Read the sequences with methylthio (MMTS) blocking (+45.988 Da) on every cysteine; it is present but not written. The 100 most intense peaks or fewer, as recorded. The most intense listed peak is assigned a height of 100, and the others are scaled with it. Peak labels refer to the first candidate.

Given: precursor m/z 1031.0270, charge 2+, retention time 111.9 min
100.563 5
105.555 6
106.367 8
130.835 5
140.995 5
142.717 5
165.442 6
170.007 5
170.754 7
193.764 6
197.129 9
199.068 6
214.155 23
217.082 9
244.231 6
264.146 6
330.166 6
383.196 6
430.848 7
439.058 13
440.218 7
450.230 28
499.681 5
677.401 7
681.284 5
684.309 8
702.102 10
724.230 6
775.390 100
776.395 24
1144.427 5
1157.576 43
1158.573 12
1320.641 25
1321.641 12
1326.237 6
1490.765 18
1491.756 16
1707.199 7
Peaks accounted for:
- 450.230: y4+
- 775.390: y7+
- 1157.576: y11+
- 1320.641: y12+
- 214.155: a2+
- 217.082: int. SE
- 330.166: int. ISE
- 776.395: y7+ 13C
- 1158.573: y11+ 13C
- 1321.641: y12+ 13C
Sequence: QISELGIYPAVDPLDSTSR
Chance of being right: 90%
Modifications: none | Share of listed intensity explained: 57% | Measured neutral mass: 2060.039 Da | Stretches of unproven order: Q1-I7, P9-D12, P13-D15, S16-R19

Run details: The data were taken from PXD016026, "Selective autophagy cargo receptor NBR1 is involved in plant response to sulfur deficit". Sampled organism(s): Arabidopsis thaliana. Sample conditions: treatment: sulfur sufficient. The peptides result from digestion with trypsin. The instrument was LTQ Orbitrap Velos, and the fragmentation method was HCD.